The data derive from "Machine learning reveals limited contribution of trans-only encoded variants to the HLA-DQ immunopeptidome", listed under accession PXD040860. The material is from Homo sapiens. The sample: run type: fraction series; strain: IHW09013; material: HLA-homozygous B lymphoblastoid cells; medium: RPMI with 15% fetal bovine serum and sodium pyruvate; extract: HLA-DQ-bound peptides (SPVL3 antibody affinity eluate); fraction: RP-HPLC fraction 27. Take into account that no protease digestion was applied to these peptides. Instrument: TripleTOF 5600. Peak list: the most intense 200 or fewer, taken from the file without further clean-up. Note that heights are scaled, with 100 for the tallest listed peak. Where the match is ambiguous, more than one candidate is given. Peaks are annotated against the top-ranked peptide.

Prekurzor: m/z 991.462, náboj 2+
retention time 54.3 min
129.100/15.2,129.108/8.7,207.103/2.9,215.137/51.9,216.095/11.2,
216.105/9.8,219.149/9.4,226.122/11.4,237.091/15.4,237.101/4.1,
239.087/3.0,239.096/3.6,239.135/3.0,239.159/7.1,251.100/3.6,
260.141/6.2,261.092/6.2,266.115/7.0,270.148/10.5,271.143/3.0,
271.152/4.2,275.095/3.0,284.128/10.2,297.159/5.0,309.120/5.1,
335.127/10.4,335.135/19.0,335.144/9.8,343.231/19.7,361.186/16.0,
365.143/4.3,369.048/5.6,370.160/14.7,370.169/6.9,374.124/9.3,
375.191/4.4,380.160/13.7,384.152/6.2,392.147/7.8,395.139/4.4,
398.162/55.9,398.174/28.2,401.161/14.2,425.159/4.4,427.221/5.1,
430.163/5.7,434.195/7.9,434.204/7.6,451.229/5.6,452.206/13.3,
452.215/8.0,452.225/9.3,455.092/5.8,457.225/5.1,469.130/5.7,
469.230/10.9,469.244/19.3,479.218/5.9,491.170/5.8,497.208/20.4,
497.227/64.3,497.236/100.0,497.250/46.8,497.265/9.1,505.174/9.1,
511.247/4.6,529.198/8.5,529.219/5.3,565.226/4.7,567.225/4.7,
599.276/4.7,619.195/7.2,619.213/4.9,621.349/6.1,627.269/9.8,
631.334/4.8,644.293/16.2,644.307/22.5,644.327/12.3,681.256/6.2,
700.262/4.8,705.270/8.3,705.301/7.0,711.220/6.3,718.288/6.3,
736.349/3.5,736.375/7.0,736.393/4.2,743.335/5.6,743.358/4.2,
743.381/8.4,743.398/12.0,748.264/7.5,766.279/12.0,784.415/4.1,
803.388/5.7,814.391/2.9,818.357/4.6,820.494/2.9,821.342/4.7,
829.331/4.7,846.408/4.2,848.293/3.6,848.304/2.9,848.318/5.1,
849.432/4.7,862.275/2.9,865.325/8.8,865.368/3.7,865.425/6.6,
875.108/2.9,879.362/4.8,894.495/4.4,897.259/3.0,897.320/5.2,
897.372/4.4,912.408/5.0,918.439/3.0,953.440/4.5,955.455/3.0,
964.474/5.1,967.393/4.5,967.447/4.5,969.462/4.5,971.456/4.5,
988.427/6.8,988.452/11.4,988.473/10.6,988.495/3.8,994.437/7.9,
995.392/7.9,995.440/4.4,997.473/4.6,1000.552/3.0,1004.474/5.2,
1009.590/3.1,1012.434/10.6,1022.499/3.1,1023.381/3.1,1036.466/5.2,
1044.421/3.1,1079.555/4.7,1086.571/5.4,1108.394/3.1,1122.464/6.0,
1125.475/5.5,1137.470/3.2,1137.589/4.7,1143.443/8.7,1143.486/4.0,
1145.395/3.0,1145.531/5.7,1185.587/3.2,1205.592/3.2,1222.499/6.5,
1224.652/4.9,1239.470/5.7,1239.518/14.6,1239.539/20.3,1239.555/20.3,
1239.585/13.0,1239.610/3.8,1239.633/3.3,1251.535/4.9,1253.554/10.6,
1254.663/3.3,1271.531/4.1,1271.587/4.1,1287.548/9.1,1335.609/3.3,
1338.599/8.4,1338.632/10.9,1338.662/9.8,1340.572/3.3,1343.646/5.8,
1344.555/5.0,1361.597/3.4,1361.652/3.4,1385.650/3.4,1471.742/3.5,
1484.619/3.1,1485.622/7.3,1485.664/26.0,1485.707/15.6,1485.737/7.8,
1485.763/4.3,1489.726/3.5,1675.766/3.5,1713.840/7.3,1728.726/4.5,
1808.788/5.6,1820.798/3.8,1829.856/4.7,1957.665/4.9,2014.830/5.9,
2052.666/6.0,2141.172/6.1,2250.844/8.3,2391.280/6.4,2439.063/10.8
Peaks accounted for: 215.14 [y2 +PV]; 343.23 [y3 +K]; 621.35 [y5 +FM]; 736.38 [y6 +D]; 865.43 [y7 +E]; 994.44 [y8 +E]; 1125.48 [y9 +M]; 1239.54 [y10 +N]; 1338.60 [y11 +V]; 1485.66 [y12 +F]; 743.34 [y12++]; 284.13 [b3 +[-17.0265]-QAT]; 398.16 [b4 +N]; 497.24 [b5 +V]; 644.31 [b6 +F]; 743.38 [b7 +V]; 988.45 [b9 +NM]; 1361.60 [b12 +EED]; 1222.50 [y10-NH3]; 266.12 [b3-H2O]; 380.16 [b4-H2O]; 479.22 [b5-H2O]; 627.27 [b6-NH3]; 971.46 [b9-NH3]; 1344.56 [b12-NH3]; 370.17 [a4]; 469.24 [a5]; 361.19 [int. NVF]; 374.12 [int. EED]; 392.15 [int. EDF]; 995.44 [y8 M+1]
First choice: [-17.0265]-QATNVFVNMEEDFMKPV
Confidence in the match: 99%
Other contenders: none found
Mods: cyclisation to pyroglutamate on the N-terminus
Calculated mass: 1980.8961 Da
Matched intensity: 29%
Organism: Homo sapiens
Observed mass: 1980.909 Da
Residues the ladder does not order: Q1-T3, F13-M14, P16-V17